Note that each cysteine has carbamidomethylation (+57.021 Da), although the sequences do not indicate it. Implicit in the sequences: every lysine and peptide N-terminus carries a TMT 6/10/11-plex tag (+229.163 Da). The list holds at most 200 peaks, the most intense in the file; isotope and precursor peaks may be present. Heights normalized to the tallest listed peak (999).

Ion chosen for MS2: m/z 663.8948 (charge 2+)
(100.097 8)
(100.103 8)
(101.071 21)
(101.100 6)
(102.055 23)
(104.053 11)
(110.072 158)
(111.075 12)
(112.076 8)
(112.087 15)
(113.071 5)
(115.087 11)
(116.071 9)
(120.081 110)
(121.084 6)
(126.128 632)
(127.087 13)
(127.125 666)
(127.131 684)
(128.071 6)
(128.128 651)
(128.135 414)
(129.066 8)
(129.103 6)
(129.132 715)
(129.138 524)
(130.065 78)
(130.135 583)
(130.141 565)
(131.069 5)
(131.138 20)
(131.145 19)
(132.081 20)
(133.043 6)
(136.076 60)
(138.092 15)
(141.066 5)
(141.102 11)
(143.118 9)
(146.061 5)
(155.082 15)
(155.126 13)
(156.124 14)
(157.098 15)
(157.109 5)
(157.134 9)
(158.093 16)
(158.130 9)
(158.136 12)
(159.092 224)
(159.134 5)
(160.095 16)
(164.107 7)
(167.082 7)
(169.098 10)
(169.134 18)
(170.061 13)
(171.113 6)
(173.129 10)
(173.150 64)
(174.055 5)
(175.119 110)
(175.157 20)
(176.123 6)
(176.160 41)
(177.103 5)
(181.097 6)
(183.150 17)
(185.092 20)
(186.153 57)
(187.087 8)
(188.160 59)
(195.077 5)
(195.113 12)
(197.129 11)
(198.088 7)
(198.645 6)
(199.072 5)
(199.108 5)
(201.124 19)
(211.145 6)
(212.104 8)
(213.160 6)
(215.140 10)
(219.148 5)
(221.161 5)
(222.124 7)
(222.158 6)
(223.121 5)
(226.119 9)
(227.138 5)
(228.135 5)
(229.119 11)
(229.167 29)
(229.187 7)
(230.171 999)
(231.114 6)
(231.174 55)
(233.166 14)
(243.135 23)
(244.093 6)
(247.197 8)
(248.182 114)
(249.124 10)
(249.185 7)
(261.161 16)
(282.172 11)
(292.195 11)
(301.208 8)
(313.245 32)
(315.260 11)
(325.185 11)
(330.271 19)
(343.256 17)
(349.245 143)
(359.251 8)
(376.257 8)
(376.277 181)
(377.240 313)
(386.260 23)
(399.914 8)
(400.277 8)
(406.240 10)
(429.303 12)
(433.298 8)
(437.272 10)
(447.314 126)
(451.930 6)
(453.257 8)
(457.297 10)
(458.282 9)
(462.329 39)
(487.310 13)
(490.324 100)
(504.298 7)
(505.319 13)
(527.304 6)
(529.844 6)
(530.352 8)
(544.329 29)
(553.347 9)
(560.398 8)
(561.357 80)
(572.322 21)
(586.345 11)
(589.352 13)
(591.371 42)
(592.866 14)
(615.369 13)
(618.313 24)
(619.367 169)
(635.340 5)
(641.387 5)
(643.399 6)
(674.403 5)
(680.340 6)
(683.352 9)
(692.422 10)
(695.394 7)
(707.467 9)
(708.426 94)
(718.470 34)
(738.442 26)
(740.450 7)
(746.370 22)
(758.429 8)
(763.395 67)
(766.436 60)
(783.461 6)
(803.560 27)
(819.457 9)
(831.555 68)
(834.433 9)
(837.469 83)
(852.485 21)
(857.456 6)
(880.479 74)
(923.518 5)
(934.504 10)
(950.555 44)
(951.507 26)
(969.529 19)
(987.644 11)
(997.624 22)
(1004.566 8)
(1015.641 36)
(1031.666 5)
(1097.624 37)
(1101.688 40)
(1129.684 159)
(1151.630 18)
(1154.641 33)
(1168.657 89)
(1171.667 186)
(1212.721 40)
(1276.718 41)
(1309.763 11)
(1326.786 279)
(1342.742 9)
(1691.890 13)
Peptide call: FIEFNAK (prob. 0.99)
Calculated mass: 1325.7749 Da
Matched intensity: 73%
Bond coverage: 6 of 6
Protein match: Nesprin-2 (SYNE2, Q8WXH0)
Taxon: Homo sapiens
Residues the ladder does not order: none
Identified fragments: 102.055 = imm(E); 120.081 = imm(F); 121.084 = imm(F) 13C; 126.128 = reporter ion; 127.125 = reporter ion; 127.131 = reporter ion; 128.128 = reporter ion; 128.135 = reporter ion; 129.132 = reporter ion; 129.138 = reporter ion; 130.135 = reporter ion; 130.141 = reporter ion; 131.138 = reporter ion; 131.145 = reporter ion; 230.171 = tag ion; 231.174 = tag ion 13C; 349.245 = a1; 359.251 = y1-NH3; 376.277 = y1; 377.240 = b1; 429.303 = y2-H2O; 447.314 = y2; 462.329 = a2; 490.324 = b2; 544.329 = y3-NH3; 561.357 = y3; 591.371 = a3; 619.367 = b3; 708.426 = y4; 738.442 = a4; 766.436 = b4; 819.457 = y5-H2O; 837.469 = y5; 852.485 = a5; 880.479 = b5; 923.518 = a6; 950.555 = y6; 951.507 = b6; 1326.786 = parent

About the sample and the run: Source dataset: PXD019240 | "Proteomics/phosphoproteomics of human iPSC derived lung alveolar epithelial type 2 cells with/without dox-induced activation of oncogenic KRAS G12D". The sample was obtained from Homo sapiens. Sample conditions: strain: iPSC line with NKX2-1 GFP and SFTPC tdTomato reporters; material: iPSC-derived alveolar epithelial type 2 cells; genotype: doxycycline-inducible KRAS G12D in AAVS1; extract: whole proteome; tmt mix: doxycycline vs vehicle. Proteins were cut into peptides with trypsin. Analysis was carried out on Q Exactive HF-X. Peaks come from MaxQuant's processed lists, in which most multiply charged fragments are given as 1+.